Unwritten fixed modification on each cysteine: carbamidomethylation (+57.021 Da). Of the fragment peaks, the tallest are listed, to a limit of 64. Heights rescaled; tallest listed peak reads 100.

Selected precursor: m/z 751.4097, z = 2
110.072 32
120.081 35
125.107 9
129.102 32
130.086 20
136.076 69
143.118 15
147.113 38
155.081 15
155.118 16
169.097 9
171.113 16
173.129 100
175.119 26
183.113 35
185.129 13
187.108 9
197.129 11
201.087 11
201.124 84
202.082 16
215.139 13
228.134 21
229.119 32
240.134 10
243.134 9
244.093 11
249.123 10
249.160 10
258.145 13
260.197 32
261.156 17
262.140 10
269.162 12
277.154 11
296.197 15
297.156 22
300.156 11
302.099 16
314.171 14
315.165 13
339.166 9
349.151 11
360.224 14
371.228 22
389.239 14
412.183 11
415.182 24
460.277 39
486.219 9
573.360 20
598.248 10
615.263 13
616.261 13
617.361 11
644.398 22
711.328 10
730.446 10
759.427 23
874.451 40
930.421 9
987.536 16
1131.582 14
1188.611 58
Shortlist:
#1 LSIGGSIDDALAEIK	99%
Modifications: none
Error: +0.9 ppm
Organism: Staphylococcus aureus
Measured neutral mass: 1500.805 Da
Annotation: y1 (147.113); y2 (260.197); y3 (389.239); y4 (460.277); y5 (573.360); y6 (644.398); y7 (759.427); y8 (874.451); y9 (987.536); y11 (1131.582); y12 (1188.611); b2 (201.124); b4 (371.228); y1-H2O (129.102); y1-NH3 (130.086); b2-H2O (183.113); b3-H2O (296.197); a2 (173.129); int(IG-CO) (143.118); int(IG) (171.113); int(AL) (185.129); int(AE) (201.087); int(GGS) (202.082); int(EI-CO) (215.139); int(IGG) (228.134); int(ID) (229.119); int(SIG-H2O) (240.134); int(EI) (243.134); int(SIG) (258.145); int(DAL) (300.156); int(DDA) (302.099); int(LAE) (314.171); int(SIGG) (315.165); int(IDDA) (415.182)

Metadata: The sample derives from Staphylococcus aureus. The study asks how a phage-resistant clinical Staphylococcus aureus strain of sequence type 239 responds to infection with a Herelleviridae phage. Exponential cultures were either infected with phage vB_SauM-515A1 at MOI 10 or left uninfected for 30 min, in three biological replicates, and analysed by proteomics alongside transcriptomics. Cleaved with trypsin. Instrument: Q Exactive HF.